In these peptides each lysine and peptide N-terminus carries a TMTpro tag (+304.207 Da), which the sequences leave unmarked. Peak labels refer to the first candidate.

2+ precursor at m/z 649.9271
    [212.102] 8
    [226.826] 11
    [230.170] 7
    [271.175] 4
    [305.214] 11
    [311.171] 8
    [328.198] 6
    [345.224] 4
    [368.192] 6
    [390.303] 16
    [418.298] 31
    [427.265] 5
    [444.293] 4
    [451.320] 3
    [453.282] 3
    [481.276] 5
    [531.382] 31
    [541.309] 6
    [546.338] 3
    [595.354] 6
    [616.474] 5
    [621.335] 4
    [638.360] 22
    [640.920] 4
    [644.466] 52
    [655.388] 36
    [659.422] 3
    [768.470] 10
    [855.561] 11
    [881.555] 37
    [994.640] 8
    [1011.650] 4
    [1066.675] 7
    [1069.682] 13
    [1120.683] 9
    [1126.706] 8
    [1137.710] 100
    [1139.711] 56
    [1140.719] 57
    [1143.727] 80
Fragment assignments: y3 = 345.224, y4 = 444.293, y6 = 655.388, y6^2 = 328.198, y7 = 768.470, y8 = 881.555, b1 = 418.298, b2 = 531.382, b3 = 644.466, b5 = 855.561, b7 = 1011.650, y2-NH3 = 271.175, y4-NH3 = 427.265, y5-NH3 = 541.309, y6-NH3 = 638.360, a1 = 390.303, a3 = 616.474, prec-H2O^2 = 640.920, int PN = 212.102, int PNV = 311.171, int PNVG = 368.192, int PNVGL = 481.276, cleaved tag = 305.214
Possible peptides:
1. ILIPNVGLR - 99%
Mods: only the fixed ones; Elemental formula: C54[13C]7H108N14[15N]2O14; Calculated monoisotopic mass: 1297.8406 Da; Error: -0.8 ppm; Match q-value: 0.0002; Organism: Bdellovibrio bacteriovorus; Order taken from the database: P4-N5, L8-R9

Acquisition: Material from Bdellovibrio bacteriovorus HD100 was analysed. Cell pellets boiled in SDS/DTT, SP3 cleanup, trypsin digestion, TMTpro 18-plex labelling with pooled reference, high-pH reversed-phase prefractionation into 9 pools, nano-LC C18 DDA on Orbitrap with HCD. Experimental condition: strain: HD100 and K-12 MG1655; material: cell pellet; genotype: wild type; medium: Ca/HEPES buffer. The digestion used trypsin. Acquisition instrument: Orbitrap Fusion Lumos.